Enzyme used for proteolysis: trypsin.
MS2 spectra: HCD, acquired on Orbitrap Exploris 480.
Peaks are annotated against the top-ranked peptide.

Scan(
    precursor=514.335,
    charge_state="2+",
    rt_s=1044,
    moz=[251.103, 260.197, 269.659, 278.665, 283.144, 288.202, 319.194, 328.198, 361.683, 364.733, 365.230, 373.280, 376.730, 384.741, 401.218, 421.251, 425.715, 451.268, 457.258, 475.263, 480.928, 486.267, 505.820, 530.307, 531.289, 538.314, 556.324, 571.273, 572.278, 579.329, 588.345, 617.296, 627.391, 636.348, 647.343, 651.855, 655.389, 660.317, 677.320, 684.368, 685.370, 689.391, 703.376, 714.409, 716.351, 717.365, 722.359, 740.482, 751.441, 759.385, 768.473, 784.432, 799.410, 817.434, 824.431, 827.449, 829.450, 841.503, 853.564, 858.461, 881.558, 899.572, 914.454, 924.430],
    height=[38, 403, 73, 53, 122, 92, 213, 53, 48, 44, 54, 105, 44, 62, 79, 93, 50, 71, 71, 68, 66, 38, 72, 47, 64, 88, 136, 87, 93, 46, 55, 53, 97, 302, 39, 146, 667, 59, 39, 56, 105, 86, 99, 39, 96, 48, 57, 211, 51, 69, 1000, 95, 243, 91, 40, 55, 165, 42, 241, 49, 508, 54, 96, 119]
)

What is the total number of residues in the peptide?
9 amino acid residues.

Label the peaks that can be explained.
260.197: y2
269.659: b5-H2O^2
278.665: b5^2
319.194: b6-H2O^2
328.198: b6^2
373.280: y3
384.741: b7^2
505.820: p-NH3^2
538.314: b5-H2O
556.324: b5
627.391: a6
655.389: b6
740.482: a7
751.441: b7-NH3
768.473: b7
853.564: a8
881.558: b8

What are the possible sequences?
{"RAQVTVLLK": 0.90}
Probably co-isolated: NDYGQYLR [z=2] - y2 288.202, y3 451.268, y4 579.329, y5 636.348, y6 799.410